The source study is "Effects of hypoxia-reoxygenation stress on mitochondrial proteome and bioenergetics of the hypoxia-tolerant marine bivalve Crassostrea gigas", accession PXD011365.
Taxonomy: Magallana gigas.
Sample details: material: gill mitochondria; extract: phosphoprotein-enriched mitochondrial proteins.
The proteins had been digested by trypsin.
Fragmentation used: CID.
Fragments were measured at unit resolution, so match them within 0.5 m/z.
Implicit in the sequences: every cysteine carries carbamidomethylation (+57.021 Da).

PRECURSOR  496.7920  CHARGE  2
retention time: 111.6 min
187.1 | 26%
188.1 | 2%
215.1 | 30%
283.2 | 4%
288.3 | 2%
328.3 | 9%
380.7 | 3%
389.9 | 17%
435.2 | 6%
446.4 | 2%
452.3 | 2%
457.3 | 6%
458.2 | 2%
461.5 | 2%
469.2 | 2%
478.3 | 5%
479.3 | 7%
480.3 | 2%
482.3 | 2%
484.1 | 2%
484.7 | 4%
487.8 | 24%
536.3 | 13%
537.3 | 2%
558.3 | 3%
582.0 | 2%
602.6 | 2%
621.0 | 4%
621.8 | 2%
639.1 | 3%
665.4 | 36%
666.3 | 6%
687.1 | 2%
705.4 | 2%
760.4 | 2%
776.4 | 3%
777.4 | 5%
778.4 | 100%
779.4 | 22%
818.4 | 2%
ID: TLIETFLR 99%
Elemental formula: C46H77N11O13 | Intensity explained: 84% | Stretches of unproven order: T1-L2
Peak labels: 187.1 -> a2, 215.1 -> b2, 288.3 -> y2, 328.3 -> b3, 389.9 -> y6 2+, 435.2 -> y3, 457.3 -> b4, 458.2 -> b4 M+1, 487.8 -> prec-H2O 2+, 536.3 -> y4, 537.3 -> y4 M+1, 558.3 -> b5, 665.4 -> y5, 666.3 -> y5 M+1, 705.4 -> b6, 760.4 -> y6-H2O, 778.4 -> y6, 779.4 -> y6 M+1, 818.4 -> b7